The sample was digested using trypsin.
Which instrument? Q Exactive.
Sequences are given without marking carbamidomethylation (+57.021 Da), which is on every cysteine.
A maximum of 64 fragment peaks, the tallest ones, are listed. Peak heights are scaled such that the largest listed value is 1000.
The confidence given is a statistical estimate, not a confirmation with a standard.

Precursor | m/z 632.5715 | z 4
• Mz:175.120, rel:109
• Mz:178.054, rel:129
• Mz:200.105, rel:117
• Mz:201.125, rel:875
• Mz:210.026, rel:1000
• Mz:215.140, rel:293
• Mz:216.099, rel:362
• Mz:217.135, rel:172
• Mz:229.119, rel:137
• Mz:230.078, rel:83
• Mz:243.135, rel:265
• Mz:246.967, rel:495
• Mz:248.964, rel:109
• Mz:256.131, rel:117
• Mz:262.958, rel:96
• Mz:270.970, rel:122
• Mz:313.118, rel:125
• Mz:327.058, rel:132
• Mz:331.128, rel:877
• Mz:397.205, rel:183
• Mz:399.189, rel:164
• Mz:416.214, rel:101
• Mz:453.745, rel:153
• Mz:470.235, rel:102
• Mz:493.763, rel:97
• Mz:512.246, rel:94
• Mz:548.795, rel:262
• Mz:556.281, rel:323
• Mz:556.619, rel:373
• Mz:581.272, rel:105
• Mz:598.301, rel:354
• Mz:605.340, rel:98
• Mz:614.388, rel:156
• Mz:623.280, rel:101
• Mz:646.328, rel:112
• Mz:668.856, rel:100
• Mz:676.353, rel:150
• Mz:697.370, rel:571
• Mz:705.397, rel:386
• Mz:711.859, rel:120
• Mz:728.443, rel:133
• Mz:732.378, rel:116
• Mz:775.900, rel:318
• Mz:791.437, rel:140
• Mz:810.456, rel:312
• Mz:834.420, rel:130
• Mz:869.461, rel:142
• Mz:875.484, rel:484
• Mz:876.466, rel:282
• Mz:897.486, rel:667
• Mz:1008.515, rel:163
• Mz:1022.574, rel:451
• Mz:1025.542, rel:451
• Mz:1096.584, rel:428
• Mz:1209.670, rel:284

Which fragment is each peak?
[(200.105, "y5+++"), (201.125, "internal TV"), (216.099, "b2"), (229.119, "internal DI"), (230.078, "internal ND"), (313.118, "b3-H2O"), (331.128, "b3"), (470.235, "y4"), (548.795, "y10++"), (581.272, "y5-NH3"), (598.301, "y5"), (605.340, "y11++"), (697.370, "y6"), (705.397, "y13++"), (791.437, "y15++"), (810.456, "y7"), (897.486, "y8"), (1008.515, "y9-NH3"), (1025.542, "y9"), (1096.584, "y10"), (1209.670, "y11")]

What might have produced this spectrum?
TNDIAGDGTTTATVLAQSIVQEGHK, probability 0.99

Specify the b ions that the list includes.
b2 and b3.

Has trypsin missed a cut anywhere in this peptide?
No missed sites.

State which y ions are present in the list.
y4, y5, y6, y7, y8, y9, y10, y11, y13 and y15.

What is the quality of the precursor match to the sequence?
The calculated m/z is 632.5713, so the error is +0.3 ppm.